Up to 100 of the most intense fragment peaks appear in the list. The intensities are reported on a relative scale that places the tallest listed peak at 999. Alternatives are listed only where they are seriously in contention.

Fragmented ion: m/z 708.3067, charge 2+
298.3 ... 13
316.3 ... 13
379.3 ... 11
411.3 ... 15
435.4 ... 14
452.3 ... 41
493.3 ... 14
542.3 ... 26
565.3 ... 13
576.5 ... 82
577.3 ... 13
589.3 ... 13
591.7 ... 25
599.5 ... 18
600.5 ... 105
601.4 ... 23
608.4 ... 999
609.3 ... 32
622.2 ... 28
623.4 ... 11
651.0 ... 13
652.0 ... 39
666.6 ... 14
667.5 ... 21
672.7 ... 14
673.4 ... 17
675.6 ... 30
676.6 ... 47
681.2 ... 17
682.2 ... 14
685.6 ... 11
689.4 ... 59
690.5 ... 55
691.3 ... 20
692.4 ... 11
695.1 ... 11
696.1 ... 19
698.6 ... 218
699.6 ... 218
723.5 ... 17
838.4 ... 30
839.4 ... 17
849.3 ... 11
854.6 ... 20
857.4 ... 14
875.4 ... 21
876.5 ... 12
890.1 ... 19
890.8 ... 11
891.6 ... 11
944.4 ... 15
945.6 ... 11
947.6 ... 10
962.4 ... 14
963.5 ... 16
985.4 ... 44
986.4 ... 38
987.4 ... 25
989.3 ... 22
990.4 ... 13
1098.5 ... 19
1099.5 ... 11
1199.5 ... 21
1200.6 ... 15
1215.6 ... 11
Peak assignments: 542.3 [y4]; 689.4 [y5]; 875.4 [y6]; 989.3 [y7]; 608.4 [y9++]; 652.0 [y10++]; 699.6 [precursor-H2O++]; 876.5 [y6 M+1]; 990.4 [y7 M+1]
Leading candidate: LSPENWM(+15.99)YGM(+15.99)R, probability 99%
Modified residues: oxidation on M7 and oxidation on M10 | Molecular formula: C61H90N16O19S2 | Theoretical neutral mass: 1414.6010 Da | Explained intensity: 50% | Residues the ladder does not order: P3-E4, Y8-R11

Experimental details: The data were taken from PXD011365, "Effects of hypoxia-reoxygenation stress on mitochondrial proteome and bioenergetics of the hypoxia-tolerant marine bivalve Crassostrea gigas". The sample derives from Magallana gigas. Protein cleavage by trypsin. MS2 resolution: low (0.5 m/z tolerance).